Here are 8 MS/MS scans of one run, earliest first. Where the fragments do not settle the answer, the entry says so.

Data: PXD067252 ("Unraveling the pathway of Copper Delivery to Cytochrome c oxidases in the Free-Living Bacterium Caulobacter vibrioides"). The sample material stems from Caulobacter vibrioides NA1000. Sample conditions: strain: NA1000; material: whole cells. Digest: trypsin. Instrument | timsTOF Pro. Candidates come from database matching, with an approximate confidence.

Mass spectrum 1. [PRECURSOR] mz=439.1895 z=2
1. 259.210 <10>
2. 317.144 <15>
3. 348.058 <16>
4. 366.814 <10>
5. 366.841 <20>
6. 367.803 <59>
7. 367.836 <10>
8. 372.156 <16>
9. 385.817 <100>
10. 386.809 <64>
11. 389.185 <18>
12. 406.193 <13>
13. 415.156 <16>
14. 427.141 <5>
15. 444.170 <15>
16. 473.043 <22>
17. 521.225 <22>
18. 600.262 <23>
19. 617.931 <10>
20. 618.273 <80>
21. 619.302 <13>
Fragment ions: none
ID: no confident match

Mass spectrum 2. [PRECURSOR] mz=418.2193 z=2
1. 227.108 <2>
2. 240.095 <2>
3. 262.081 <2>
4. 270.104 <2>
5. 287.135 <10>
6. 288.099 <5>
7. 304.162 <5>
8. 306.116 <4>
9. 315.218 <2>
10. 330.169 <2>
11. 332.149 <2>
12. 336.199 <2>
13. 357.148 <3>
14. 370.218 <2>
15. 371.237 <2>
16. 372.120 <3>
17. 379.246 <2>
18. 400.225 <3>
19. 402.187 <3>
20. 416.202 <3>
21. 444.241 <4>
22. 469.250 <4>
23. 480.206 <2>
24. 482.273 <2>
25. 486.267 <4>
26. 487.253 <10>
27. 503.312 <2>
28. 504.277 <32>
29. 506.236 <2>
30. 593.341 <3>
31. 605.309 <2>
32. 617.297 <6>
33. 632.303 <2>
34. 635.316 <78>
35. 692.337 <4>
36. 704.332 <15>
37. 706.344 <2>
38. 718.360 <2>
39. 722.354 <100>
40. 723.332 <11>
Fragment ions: y2-NH3 at 287.135; y2 at 304.162; int. SLE at 330.169; y3-NH3 at 400.225; y4-H2O at 486.267; y4-NH3 at 487.253; y4 at 504.277; y5-H2O at 617.297; y5 at 635.316; y6-H2O at 704.332; y6 at 722.354
ID: ISMSLER
Conf.: good, 85%
Other possibilities: other (speculative, 15%)

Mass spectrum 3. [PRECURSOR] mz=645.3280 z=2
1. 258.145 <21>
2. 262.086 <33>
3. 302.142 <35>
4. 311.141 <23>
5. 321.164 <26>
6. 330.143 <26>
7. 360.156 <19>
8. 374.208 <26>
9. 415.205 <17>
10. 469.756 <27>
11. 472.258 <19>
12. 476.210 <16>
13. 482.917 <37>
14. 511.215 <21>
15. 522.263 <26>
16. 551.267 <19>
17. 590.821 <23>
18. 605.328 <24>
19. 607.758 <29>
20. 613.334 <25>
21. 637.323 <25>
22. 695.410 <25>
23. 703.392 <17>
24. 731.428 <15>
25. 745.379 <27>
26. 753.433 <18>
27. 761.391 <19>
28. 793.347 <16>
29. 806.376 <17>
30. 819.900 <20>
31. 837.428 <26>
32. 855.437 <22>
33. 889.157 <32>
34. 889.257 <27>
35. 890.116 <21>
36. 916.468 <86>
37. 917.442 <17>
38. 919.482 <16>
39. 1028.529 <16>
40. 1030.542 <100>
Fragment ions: none
ID: unknown

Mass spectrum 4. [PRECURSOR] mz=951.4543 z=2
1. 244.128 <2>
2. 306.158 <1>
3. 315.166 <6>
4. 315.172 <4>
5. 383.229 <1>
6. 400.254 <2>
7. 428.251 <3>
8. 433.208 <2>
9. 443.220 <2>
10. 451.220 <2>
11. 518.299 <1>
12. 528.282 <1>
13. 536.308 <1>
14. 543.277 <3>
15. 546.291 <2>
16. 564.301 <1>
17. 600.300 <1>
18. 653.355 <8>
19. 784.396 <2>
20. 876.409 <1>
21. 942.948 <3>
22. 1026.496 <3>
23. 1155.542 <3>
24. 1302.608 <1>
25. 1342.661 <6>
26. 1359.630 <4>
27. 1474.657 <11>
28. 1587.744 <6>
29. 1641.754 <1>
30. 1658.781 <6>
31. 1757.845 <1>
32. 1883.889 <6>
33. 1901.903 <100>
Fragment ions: none
ID: no reliable match
Several fragments fit a peptide of similar m/z: SGVAINGFEGGQMPLHMR, charge 2, m/z 950.96; its peaks: b3 at 244.128; y2 at 306.158; b4 at 315.166; b5 at 428.251; y3 at 443.220; y5 at 653.355; y6 at 784.396; y9 at 1026.496; y10 at 1155.542; y11 at 1302.608; y12 at 1359.630

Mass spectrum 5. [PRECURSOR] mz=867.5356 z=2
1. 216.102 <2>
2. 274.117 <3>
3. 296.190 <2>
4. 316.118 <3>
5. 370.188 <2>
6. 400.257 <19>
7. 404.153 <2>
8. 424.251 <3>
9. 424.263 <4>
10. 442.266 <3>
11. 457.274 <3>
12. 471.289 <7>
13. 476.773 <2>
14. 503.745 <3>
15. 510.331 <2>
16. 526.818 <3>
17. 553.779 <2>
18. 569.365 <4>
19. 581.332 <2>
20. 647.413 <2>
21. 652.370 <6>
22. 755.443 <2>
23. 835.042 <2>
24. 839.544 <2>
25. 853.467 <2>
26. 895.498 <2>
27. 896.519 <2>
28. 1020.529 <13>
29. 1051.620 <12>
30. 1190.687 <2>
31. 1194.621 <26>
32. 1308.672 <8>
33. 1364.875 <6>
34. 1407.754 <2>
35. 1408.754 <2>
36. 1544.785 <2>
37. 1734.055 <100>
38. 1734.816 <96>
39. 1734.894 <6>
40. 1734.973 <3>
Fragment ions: none
ID: unknown

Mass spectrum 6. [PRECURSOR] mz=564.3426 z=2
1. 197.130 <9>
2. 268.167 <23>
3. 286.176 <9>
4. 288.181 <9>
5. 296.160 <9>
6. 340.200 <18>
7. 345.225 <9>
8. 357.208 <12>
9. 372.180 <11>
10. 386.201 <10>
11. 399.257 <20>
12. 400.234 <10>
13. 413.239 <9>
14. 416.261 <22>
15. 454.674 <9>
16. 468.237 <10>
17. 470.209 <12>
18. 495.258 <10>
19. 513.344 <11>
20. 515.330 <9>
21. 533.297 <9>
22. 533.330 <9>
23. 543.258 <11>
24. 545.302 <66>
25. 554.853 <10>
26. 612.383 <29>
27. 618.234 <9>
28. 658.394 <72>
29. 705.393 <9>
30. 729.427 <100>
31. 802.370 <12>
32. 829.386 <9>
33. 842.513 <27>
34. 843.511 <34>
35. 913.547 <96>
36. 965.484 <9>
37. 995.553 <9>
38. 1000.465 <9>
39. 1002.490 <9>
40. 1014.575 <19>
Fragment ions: none
ID: not identified

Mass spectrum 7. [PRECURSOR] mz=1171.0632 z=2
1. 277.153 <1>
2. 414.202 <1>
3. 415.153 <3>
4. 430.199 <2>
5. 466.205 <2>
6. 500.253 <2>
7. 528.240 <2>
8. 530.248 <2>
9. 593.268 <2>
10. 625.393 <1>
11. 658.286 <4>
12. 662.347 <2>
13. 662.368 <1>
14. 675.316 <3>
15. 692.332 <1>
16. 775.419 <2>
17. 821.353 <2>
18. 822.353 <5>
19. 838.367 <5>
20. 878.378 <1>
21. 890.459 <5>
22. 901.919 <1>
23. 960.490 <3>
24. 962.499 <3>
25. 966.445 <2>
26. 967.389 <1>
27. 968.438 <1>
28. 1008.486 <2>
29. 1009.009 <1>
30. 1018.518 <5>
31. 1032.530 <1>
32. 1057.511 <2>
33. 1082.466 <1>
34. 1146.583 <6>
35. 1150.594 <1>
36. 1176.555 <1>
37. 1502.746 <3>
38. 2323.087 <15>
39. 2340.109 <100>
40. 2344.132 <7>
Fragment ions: none
ID: no confident match
Several fragments fit a peptide of similar m/z: LDNANFYGADLQGADLTDASLR, charge 2, m/z 1170.56; its peaks: b4 at 414.202; b5 at 528.240; y6 at 662.347; b7 at 838.367; y8 at 890.459; y10 at 1018.518; y11 at 1146.583; y15 at 1502.746

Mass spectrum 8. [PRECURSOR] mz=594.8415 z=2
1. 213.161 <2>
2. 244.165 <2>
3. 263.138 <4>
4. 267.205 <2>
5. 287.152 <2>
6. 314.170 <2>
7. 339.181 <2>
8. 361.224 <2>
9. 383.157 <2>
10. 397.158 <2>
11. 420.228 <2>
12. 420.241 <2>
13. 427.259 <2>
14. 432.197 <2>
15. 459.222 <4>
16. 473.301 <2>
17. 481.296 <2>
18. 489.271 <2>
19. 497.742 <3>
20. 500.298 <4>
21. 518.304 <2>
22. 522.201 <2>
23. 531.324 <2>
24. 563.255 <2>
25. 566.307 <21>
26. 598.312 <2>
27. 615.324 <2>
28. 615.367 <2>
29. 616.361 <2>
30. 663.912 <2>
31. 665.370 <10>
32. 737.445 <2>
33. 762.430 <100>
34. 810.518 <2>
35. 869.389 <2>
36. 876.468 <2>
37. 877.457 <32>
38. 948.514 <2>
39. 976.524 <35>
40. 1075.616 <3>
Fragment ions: none
ID: unidentified